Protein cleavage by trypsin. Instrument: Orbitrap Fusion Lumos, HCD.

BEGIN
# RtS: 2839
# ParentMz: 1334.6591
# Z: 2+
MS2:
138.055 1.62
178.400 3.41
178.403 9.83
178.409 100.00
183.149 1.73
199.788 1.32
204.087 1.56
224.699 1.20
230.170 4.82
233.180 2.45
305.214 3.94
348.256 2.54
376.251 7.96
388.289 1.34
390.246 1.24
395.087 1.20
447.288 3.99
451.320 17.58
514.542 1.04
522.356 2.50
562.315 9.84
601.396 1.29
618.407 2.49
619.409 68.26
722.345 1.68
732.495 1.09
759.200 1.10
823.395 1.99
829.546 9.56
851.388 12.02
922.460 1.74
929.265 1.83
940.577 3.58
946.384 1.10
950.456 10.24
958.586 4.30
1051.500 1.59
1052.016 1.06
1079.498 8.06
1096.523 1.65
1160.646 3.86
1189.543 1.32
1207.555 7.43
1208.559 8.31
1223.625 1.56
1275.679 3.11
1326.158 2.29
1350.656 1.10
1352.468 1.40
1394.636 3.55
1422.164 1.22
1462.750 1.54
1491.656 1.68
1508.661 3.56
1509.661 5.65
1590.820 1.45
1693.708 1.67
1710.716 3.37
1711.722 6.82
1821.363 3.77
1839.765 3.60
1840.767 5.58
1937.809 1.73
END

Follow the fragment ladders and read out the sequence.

The neutral mass of the precursor (m/z 1334.6591, 2+) is 2667.304 Da.

From the C-terminus, the y series, with water plus one proton (19.018) as its origin:
y1 451.320: +432.302 = K(+304.21)
y2 522.356: +71.036 = A
y3 619.409: +97.053 = P
y4 732.495: +113.086 = L/I
y5 829.546: +97.051 = P
y6 958.586: +129.040 = E
y8 1160.646: +202.060 = possibly A + M, or D + S
y9 1275.679: +115.033 = D
Last y ion to whole peptide (MH+): 1392.63 = an unresolved gap

b series, read from the N-terminus, starting from a proton (1.007):
b1 376.251: +375.244 = A with the terminal +304.21
b2 447.288: +71.037 = A
b3 562.315: +115.027 = D
b4 722.345: +160.030 = C(+57.02)
b5 851.388: +129.043 = E
b6 950.456: +99.068 = V
b7 1079.498: +129.042 = E
b8 1207.555: +128.057 = Q
b10 1508.661: +301.106 = possibly D + W
b12 1710.716: +202.055 = possibly D + S
b13 1839.765: +129.049 = E

From b 1207.555, y 1275.679 and the neutral mass: 186.08 = W

What the steps support is [+304.2071]-AADC[+57.0215]EVEQWD(202.055 Da)EPLPAK[+304.2071]; they leave the rest open. Each L may be isoleucine.

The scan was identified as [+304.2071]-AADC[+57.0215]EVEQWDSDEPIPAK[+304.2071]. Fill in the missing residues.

SD accounts for the 202.055 gap (calc. 202.059).
Calculated mass 2667.298 Da; observed 2667.304 Da.

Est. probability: 99%
Peak identities:
305.214,whole tag
348.256,a1
376.251,b1
447.288,b2
451.320,y1
522.356,y2
562.315,b3
601.396,y3-H2O
619.409,y3
722.345,b4
732.495,y4
823.395,a5
829.546,y5
851.388,b5
922.460,a6
940.577,y6-H2O
950.456,b6
958.586,y6
1051.500,a7
1079.498,b7
1160.646,y8
1189.543,b8-H2O
1207.555,b8
1208.559,b8 isotope
1275.679,y9
1508.661,b10
1509.661,b10 isotope
1693.708,b12-NH3
1710.716,b12
1711.722,b12 isotope
1839.765,b13
1840.767,b13 isotope